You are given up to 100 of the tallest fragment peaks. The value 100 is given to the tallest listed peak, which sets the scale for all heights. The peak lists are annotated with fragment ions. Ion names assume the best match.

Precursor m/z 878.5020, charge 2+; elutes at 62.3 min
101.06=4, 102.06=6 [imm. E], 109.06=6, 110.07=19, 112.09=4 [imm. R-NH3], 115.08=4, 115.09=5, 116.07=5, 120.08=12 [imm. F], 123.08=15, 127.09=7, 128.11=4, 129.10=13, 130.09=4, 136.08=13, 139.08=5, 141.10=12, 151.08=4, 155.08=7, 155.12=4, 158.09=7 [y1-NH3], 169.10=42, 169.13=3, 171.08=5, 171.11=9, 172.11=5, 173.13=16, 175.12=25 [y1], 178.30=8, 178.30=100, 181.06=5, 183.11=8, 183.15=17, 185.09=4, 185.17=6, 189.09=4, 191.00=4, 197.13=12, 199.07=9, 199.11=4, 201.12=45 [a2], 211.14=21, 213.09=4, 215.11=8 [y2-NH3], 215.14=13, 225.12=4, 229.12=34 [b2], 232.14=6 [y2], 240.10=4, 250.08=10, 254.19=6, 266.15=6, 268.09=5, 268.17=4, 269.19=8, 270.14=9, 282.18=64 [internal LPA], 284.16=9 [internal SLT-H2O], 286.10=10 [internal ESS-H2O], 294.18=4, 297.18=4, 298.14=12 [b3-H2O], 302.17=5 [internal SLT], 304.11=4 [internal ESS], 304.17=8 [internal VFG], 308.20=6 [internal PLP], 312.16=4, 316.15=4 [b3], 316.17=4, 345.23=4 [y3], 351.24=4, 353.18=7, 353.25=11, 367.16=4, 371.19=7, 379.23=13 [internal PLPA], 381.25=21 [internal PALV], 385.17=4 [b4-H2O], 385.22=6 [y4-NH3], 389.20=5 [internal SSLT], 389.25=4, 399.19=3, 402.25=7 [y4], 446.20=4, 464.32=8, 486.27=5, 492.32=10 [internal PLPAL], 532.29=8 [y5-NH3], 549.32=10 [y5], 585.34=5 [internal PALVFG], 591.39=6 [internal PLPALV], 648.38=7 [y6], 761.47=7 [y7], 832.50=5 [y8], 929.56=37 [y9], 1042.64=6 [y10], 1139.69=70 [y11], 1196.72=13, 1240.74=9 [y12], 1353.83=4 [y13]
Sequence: VESSLTPLPALVFGLGR
Confidence in the match: firm, 99%
Elemental formula: C81H134N20O23; Monoisotopic mass: 1754.9931 Da; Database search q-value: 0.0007; Observed mass: 1754.989 Da; Order not fixed by the main ion series: V1-E2

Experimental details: This one is from Scylla paramamosain. The protease used was trypsin. Note that the data were acquired on Orbitrap Fusion Lumos with HCD fragmentation.